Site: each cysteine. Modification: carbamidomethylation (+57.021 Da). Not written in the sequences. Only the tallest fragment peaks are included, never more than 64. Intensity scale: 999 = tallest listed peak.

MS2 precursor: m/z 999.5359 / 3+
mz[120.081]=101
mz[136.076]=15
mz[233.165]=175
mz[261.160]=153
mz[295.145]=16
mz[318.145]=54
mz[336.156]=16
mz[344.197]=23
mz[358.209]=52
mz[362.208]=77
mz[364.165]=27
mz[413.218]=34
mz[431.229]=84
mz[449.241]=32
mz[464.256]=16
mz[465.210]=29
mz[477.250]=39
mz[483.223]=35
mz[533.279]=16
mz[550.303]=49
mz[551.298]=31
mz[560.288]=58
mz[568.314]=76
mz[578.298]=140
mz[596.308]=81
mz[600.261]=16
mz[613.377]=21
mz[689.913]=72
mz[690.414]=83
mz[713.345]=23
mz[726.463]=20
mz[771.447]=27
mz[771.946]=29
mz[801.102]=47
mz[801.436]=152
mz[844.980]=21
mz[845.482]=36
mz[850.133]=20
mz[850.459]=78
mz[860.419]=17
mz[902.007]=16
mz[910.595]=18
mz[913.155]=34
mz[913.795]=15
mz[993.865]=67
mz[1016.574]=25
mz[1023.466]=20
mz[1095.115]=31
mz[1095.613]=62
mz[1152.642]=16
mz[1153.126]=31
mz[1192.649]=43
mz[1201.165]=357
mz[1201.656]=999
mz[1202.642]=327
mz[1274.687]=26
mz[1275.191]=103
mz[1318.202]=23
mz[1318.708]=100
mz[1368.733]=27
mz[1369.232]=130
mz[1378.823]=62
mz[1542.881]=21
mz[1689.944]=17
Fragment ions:
| m/z | ion |
|---|---|
| 358.209 | y3 |
| 613.377 | y5 |
| 726.463 | y6 |
| 910.595 | y8 |
| 1378.823 | y13 |
| 689.913 | y13++ |
| 771.447 | y14++ |
| 844.980 | y15++ |
| 1095.115 | y20++ |
| 1152.642 | y21++ |
| 1201.165 | y22++ |
| 1274.687 | y23++ |
| 1318.202 | y24++ |
| 261.160 | b2 |
| 362.208 | b3 |
| 449.241 | b4 |
| 596.308 | b5 |
| 1368.733 | b25++ |
| 1192.649 | y22-NH3++ |
| 344.197 | b3-H2O |
| 431.229 | b4-H2O |
| 578.298 | b5-H2O |
| 233.165 | a2 |
| 568.314 | a5 |
| 993.865 | precursor-NH3+++ |
| 318.145 | TSF-H2O internal |
| 336.156 | TSF internal |
| 600.261 | PDGTTQ internal |
| 120.081 | immonium F |
| 136.076 | immonium Y |
| 690.414 | y13++ M+1 |
| 771.946 | y14++ M+1 |
| 845.482 | y15++ M+1 |
| 1095.613 | y20++ M+1 |
| 1201.656 | y22++ M+1 |
Possible peptides:
- FLTSFPDGTTQIFYPSGNLAIIRVPNK (99%)
PTMs: none
Formula: C140H214N34O39
Mass error: +1.7 ppm
Order not shown by the fragments: F1-L2, G8-I12, P15-L19, A20-I21, R23-V24, N26-K27

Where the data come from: Recorded for this sample: run type: standard. Fragmentation was done with HCD. Sample: chemically synthesised peptides.